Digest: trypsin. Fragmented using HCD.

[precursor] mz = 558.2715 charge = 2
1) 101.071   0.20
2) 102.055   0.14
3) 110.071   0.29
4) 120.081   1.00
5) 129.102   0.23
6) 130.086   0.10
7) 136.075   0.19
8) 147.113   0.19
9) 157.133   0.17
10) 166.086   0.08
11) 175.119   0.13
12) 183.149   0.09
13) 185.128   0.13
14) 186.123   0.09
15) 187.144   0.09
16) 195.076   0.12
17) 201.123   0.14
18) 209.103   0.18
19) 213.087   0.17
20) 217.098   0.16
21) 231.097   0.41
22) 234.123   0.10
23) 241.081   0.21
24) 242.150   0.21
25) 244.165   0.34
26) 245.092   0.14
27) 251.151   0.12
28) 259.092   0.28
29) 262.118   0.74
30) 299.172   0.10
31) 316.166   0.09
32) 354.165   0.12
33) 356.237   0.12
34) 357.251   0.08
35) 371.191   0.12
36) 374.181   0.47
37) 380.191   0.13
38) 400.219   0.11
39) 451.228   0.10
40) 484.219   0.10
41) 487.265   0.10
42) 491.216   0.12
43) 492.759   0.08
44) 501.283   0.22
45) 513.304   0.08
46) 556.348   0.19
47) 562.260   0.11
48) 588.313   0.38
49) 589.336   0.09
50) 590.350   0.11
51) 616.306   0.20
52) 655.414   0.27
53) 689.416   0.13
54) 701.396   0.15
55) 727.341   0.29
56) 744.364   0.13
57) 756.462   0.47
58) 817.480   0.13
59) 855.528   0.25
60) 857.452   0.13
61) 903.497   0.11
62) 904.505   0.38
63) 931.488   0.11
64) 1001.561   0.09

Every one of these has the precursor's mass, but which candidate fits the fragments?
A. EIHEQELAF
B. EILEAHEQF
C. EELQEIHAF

Option C. The b and y ion matches total 2 for A, 1 for B and 7 for C.

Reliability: 99%
Ions assigned:
101.07 imm Q
102.06 a1
110.07 imm H
120.08 imm F
166.09 y1
231.10 a2
241.08 b2-H2O
259.09 b2
354.17 b3-H2O
371.19 internal ELQ
374.18 y3
380.19 internal EIH
451.23 internal EIHA
487.27 y4
616.31 y5
727.34 y6-NH3
744.36 y6
857.45 y7